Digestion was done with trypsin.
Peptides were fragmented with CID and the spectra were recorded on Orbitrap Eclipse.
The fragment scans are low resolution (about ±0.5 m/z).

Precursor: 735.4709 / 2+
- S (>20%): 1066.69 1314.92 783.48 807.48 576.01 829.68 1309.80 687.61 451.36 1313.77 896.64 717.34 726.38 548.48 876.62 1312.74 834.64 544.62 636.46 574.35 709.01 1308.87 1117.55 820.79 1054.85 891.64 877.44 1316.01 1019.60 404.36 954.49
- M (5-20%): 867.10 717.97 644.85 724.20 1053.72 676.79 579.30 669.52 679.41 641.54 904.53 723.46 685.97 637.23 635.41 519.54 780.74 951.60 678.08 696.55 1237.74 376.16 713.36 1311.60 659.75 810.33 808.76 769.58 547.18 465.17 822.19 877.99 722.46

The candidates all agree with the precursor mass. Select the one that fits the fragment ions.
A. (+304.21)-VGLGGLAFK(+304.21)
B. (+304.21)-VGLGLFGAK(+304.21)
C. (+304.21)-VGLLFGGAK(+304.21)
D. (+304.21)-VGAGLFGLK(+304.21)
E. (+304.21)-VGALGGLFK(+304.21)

The answer is (+304.21)-VGLLFGGAK(+304.21), option C.

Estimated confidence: 0.99
Ions assigned: 451.36 -> y_1 | 579.30 -> y_3 | 636.46 -> y_4 | 783.48 -> y_5 | 896.64 -> y_6 | 1066.69 -> y_8 | 404.36 -> b_1 | 574.35 -> b_3 | 687.61 -> b_4 | 834.64 -> b_5 | 891.64 -> b_6 | 1019.60 -> b_8 | 669.52 -> b_4-H2O | 726.38 -> precursor-H2O 2+